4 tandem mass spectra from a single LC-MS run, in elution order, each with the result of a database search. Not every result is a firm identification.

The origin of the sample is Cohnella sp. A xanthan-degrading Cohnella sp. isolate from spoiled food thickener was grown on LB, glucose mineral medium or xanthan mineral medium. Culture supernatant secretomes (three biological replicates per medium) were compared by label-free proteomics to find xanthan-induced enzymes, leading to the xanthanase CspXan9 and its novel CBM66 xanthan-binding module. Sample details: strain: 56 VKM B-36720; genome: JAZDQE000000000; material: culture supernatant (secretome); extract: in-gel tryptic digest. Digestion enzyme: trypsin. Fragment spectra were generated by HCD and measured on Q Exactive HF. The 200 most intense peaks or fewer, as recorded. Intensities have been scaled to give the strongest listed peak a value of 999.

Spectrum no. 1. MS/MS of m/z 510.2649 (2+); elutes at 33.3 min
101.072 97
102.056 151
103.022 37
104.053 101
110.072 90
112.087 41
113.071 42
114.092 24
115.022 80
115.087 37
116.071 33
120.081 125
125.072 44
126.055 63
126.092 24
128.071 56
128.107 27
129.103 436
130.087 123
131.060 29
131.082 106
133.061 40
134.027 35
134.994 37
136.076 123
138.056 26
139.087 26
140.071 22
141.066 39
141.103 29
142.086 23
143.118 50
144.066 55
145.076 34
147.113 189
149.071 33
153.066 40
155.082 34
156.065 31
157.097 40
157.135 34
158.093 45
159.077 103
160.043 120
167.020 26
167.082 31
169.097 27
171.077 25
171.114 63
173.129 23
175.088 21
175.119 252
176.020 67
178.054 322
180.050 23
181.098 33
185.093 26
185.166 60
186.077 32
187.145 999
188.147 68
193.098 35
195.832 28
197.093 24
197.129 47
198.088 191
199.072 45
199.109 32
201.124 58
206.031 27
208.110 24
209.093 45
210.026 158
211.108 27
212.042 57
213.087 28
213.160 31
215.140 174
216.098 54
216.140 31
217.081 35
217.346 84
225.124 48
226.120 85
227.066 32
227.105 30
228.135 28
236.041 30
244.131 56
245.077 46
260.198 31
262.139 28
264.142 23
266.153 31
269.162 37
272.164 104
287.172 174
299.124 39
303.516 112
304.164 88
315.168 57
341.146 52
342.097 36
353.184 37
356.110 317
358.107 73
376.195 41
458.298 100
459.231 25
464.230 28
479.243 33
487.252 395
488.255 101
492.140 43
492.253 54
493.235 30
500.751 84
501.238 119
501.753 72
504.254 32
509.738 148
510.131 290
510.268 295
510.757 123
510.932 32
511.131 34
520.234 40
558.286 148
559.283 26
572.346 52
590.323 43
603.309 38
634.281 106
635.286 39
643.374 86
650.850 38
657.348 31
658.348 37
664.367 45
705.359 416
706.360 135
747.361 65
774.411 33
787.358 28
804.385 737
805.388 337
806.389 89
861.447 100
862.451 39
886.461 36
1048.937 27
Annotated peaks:
mz,ion
175.119,y1
304.164,y2
520.234,y4
634.281,y5
747.361,y6
804.385,y7
459.231,y8++
215.140,b2
272.164,b3
158.093,y1-NH3
787.358,y7-NH3
197.129,b2-H2O
187.145,a2
500.751,parent-H2O++
315.168,internal LNS
102.056,imm(E)
112.087,imm(R-NH3)
188.147,a2 isotope
635.286,y5 isotope
805.388,y7 isotope
806.389,y7 2nd isotope
Candidate: TIGLNSEER as its M+1 isotope (prob. 99%)
Molecular formula: C41H71N13O17

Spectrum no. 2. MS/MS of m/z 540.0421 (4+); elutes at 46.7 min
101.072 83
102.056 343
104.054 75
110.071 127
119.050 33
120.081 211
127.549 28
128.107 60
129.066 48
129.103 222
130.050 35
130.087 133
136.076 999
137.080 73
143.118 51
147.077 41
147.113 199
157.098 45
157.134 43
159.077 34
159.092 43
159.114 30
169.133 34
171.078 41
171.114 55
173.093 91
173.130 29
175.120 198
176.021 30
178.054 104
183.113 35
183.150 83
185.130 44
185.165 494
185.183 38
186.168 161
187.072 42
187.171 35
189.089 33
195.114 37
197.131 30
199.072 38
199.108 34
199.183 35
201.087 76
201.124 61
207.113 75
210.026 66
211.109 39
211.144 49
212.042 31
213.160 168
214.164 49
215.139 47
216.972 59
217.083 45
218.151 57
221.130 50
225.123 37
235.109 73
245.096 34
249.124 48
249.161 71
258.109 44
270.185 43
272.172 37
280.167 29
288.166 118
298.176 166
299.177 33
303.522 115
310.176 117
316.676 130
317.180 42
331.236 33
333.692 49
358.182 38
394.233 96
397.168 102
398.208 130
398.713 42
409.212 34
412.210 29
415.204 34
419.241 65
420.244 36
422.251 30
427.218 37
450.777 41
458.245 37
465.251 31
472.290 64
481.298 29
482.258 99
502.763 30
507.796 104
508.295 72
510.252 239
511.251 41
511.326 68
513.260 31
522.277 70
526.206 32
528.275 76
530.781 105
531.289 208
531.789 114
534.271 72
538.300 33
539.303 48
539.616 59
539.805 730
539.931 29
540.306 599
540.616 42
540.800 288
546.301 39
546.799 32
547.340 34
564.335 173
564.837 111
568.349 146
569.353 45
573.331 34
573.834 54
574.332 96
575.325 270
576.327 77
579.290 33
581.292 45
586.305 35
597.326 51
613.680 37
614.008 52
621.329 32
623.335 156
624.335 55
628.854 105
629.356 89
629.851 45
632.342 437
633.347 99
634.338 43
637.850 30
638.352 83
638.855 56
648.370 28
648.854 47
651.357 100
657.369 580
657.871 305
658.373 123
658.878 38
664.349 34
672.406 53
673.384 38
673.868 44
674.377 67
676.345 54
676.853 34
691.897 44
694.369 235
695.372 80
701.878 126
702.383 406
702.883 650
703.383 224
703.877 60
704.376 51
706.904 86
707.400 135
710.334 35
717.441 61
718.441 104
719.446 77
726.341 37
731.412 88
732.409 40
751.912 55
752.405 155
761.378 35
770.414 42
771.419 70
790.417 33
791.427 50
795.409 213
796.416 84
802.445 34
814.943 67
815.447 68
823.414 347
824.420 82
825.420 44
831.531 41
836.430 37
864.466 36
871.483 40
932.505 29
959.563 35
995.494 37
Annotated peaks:
mz,ion
175.120,y1
215.139,y5+++
394.233,y7++
450.777,y8++
507.796,y9++
564.335,y10++
628.854,y11++
657.369,y12++
706.904,y13++
771.419,y14++
814.943,y15++
871.483,y16++
613.680,y17+++
217.083,b2
528.275,b5
648.370,y12-H2O++
648.854,y12-NH3++
199.072,b2-H2O
397.168,b4-H2O
510.252,b5-H2O
726.341,b7-H2O
102.056,a1
189.089,a2
508.295,y9++ isotope
511.251,b5-H2O isotope
564.837,y10++ isotope
629.356,y11++ isotope
657.871,y12++ isotope
658.373,y12++ 2nd isotope
658.878,y12++ 3rd isotope
707.400,y13++ isotope
815.447,y15++ isotope
Candidate: ESTPLSEVGELNIGSRPSKR as its M+1 isotope (prob. 99%)
Molecular formula: C90H154N28O33

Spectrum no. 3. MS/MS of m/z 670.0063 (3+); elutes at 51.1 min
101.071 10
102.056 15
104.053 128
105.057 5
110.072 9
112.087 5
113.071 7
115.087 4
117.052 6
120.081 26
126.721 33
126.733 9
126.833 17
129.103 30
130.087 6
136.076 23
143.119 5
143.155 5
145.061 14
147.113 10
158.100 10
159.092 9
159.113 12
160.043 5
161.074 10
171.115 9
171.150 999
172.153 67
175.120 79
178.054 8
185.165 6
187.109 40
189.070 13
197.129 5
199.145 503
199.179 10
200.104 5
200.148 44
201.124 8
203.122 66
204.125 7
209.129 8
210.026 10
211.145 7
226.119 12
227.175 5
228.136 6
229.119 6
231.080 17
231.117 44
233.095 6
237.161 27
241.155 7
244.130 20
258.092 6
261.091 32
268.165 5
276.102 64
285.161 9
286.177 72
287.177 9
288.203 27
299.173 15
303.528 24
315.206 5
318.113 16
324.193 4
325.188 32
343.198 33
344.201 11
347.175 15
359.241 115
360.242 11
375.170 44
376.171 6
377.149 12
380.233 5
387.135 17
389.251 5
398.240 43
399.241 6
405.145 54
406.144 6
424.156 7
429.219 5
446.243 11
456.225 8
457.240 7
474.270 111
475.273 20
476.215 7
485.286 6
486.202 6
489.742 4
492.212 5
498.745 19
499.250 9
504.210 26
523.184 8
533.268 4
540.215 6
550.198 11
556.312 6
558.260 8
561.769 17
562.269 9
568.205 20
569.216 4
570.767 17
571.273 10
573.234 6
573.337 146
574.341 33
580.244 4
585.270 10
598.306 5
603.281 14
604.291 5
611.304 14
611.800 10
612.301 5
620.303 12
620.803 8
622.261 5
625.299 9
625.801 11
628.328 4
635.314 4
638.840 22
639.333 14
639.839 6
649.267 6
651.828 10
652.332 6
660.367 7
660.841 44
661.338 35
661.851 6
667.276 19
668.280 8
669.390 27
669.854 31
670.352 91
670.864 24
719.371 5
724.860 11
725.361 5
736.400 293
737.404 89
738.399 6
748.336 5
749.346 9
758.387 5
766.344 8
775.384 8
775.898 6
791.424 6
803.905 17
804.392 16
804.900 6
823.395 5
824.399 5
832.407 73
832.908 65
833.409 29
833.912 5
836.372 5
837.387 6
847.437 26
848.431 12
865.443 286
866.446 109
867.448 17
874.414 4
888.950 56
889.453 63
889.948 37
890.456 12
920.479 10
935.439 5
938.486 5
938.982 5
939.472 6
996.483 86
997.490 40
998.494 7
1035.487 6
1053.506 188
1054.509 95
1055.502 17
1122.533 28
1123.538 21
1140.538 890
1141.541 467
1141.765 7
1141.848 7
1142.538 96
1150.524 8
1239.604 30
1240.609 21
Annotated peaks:
mz,ion
175.120,y1
389.251,y3
638.840,y11++
724.860,y13++
775.384,y14++
803.905,y15++
832.407,y16++
888.950,y17++
938.486,y18++
231.117,b2
244.130,y4-NH3++
758.387,y6-NH3
823.395,y16-H2O++
598.306,b7-H2O
203.122,a2
104.053,imm(M)
112.087,imm(R-NH3)
120.081,imm(F)
105.057,imm(M) isotope
204.125,a2 isotope
725.361,y13++ isotope
832.908,y16++ isotope
833.409,y16++ 2nd isotope
833.912,y16++ 3rd isotope
889.453,y17++ isotope
889.948,y17++ 2nd isotope
890.456,y17++ 3rd isotope
938.982,y18++ isotope
Candidate: MVIGGTGDGLFSPDRDITR as its M+1 isotope (prob. 85%)
Molecular formula: C85H139N25O29S

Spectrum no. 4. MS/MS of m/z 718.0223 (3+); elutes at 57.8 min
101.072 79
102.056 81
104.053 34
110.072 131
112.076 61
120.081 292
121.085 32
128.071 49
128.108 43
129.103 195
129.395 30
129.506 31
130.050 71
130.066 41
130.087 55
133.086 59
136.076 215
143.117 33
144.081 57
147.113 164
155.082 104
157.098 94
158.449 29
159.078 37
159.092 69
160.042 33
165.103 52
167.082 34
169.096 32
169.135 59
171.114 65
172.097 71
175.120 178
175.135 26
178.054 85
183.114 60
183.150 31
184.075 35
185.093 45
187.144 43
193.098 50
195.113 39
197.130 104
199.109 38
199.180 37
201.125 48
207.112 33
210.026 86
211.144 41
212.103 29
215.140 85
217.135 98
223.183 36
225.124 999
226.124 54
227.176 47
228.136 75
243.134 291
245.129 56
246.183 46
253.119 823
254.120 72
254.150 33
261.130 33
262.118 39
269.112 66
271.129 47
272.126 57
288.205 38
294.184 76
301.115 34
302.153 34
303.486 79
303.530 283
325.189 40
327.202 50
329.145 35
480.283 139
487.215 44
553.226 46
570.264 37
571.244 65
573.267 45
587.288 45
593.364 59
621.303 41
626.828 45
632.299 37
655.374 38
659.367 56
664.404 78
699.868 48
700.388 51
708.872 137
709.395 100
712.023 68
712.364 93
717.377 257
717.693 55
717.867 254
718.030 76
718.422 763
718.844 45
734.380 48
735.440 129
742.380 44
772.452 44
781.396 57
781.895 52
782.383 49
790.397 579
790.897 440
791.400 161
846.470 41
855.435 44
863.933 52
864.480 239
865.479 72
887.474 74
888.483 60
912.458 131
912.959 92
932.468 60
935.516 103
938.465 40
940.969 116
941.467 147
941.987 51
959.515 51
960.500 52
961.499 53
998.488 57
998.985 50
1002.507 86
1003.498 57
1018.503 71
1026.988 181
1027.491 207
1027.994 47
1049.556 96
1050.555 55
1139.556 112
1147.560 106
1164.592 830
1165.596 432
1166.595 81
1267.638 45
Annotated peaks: no assignments
Candidate: no reliable match